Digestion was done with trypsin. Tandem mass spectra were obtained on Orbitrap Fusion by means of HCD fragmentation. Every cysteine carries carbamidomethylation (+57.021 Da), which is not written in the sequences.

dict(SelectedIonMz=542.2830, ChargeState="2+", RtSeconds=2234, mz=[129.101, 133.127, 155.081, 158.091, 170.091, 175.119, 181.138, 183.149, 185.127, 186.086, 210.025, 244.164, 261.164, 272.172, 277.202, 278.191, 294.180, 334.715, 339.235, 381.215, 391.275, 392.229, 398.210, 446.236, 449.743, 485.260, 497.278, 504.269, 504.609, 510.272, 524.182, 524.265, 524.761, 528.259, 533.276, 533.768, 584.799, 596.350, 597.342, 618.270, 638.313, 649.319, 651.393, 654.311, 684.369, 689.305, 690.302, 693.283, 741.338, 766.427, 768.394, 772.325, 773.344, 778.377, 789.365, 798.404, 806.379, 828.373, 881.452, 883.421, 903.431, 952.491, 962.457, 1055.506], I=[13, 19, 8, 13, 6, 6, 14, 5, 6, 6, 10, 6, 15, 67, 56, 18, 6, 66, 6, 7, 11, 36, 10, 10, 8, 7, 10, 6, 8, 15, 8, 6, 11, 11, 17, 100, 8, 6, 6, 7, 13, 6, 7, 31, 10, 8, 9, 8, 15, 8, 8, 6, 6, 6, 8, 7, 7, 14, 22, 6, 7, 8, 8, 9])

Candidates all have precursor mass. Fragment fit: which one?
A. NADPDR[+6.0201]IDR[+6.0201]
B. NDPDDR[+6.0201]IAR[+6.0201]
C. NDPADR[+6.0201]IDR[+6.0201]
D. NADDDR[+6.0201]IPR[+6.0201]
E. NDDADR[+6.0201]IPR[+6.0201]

D: NADDDR[+6.0201]IPR[+6.0201]. Series b and y, matched ions: 6 for A, 3 for B, 3 for C, 12 for D and 9 for E.

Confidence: 0.99
Marked peaks:
- 158.091: a2
- 181.138: y1
- 186.086: b2
- 261.164: y2-NH3
- 277.202: y4++
- 278.191: y2
- 334.715: y5++
- 391.275: y3
- 392.229: y6++
- 449.743: y7++
- 485.260: y8++
- 533.276: precursor-H2O++
- 533.768: precursor-NH3++
- 651.393: y5-NH3
- 693.283: b6
- 766.427: y6-NH3
- 778.377: a7
- 806.379: b7
- 881.452: y7-NH3
- 903.431: b8
- 952.491: y8-NH3